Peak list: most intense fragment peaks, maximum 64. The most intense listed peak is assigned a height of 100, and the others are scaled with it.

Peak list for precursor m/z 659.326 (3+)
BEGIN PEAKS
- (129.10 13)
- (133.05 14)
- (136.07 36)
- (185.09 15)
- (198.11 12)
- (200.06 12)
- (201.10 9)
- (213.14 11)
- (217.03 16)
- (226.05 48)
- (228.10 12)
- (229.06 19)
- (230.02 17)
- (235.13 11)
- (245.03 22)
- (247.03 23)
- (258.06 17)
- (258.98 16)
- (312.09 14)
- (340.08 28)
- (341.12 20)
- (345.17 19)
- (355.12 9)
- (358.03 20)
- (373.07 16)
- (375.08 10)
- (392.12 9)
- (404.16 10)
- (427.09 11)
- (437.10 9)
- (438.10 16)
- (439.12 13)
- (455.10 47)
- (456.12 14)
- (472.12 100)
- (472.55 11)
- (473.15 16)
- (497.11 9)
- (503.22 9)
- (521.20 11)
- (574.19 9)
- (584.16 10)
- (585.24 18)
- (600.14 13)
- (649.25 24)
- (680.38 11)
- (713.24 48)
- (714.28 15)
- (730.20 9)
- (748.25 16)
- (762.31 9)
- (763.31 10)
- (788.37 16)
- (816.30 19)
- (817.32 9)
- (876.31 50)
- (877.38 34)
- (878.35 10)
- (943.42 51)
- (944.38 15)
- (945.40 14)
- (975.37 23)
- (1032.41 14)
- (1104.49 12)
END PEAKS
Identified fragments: 133.05 -> y1 +N, 247.03 -> y2 +N, 375.08 -> y3 +Q, 472.12 -> y4 +P, 585.24 -> y5 +L, 228.10 -> b2 +NL, 600.14 -> b5 +KDE, 713.24 -> b6 +I, 876.31 -> b7 +Y, 975.37 -> b8 +V, 1104.49 -> b9 +E, 358.03 -> y3-NH3, 455.10 -> y4-NH3, 200.06 -> a2, 136.07 -> Y immonium, 456.12 -> y4-NH3 13C, 714.28 -> b6 13C, 877.38 -> b7 13C
Rank 1: NLKDEIYVEEASLPQNN
Probability: 0.99
PTMs: none; Formula: C85H134N22O32; Calculated monoisotopic mass: 1974.9535 Da; Source protein: RNA helicase (Tery_3732, Q10Y86); Residues: 479-495; Order not shown by the fragments: N1-L2, K3-E5, E10-S12

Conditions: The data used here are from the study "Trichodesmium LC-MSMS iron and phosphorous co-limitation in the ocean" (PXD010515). The biological source of the sample is Trichodesmium erythraeum IMS101. Experimental condition: strain: IMS101. Protease used: trypsin. Measured on Orbitrap Fusion. Low-resolution MS/MS; allow 0.5 m/z on fragment masses.